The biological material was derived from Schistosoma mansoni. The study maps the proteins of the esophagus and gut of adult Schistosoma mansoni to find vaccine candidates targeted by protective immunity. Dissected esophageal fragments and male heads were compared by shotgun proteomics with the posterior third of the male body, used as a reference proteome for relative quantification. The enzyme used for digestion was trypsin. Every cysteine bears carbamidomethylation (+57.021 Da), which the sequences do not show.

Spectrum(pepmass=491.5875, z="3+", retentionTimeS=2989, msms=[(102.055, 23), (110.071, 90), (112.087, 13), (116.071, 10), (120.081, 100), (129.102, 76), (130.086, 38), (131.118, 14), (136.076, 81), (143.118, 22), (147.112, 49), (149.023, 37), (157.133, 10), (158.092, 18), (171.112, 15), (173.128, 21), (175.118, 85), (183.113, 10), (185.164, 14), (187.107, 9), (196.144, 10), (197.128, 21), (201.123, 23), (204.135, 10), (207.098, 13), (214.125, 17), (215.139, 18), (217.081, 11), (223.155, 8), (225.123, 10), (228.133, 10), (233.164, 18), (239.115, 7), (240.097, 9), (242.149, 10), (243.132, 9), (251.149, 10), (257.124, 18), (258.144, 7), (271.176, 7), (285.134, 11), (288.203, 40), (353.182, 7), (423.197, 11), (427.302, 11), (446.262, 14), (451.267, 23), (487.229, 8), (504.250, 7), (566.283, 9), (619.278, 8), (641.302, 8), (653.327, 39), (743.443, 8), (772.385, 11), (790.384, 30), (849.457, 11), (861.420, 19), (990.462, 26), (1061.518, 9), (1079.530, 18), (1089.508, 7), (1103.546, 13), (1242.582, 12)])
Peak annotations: y1 175.118, y2 288.203, y3 451.267, y5 653.327, y6 790.384, y7 861.420, y8 990.462, y9 1103.546, b2 242.149, y1-NH3 158.092, y2-NH3 271.176, b2-NH3 225.123, b3-NH3 353.182, b11-NH3^2 641.302, Imm-E 102.055, Imm-H 110.071, Imm-R-NH3 112.087, Imm-Y 136.076
Possible peptides:
1. IQQIEAHSDYIR [very strong, 99%]
Modified residues: none
Error: -0.9 ppm
Share of listed intensity explained: 40%
Bond coverage: 9 of 11
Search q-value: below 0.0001
From protein: Beta'-coat protein (A0A3Q0KCM5)
Species: Schistosoma mansoni
Measured neutral mass: 1471.741 Da
Residues the ladder does not order: I1-Q2, S8-D9